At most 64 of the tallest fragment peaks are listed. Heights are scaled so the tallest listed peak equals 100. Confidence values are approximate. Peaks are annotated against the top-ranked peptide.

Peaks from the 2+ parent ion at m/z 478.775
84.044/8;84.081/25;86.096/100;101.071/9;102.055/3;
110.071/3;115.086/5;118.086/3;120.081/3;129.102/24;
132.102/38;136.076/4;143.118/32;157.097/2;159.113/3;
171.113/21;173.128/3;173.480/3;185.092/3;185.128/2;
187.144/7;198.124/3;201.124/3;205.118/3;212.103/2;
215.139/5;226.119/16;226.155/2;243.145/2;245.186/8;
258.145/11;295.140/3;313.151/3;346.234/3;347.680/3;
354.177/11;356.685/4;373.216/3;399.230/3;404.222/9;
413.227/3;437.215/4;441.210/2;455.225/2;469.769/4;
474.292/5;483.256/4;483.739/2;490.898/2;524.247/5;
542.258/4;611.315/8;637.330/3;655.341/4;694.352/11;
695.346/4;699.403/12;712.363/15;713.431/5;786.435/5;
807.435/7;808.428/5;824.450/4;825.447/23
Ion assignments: 132.102 is y1 +L; 245.186 is y2 +L; 226.119 is b2 +PQ; 354.177 is b3 +Q; 455.225 is b4 +T; 542.258 is b5 +S; 655.341 is b6 +L; 712.363 is b7 +G; 825.447 is b8 +L; 437.215 is b4-H2O; 524.247 is b5-H2O; 637.330 is b6-H2O; 694.352 is b7-H2O; 807.435 is b8-H2O; 198.124 is a2; 469.769 is precursor-H2O^2; 143.118 is internal LG-CO; 171.113 is internal LG; 173.128 is internal SL-CO; 201.124 is internal SL; 258.145 is internal SLG; 84.044 is Imm-Q-NH3; 86.096 is Imm-L/I; 101.071 is Imm-Q
Best hit: PQQTSLGLL
Estimated probability: 60%
Runners-up: GLSPQQTLL [30%]

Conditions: This one is from Homo sapiens. The sample: run type: fraction series; strain: SK-N-MC expressing HLA-A*02:01; material: cells; health: Ewing sarcoma; treatment: interferon gamma; dose: 100 IU/mL; time: 24 h; extract: HLA class I peptides (bb7.2 immunoprecipitation); fraction: 10. The spectra come from peptides that were not subjected to protease digestion. Acquisition: HCD on Orbitrap Fusion.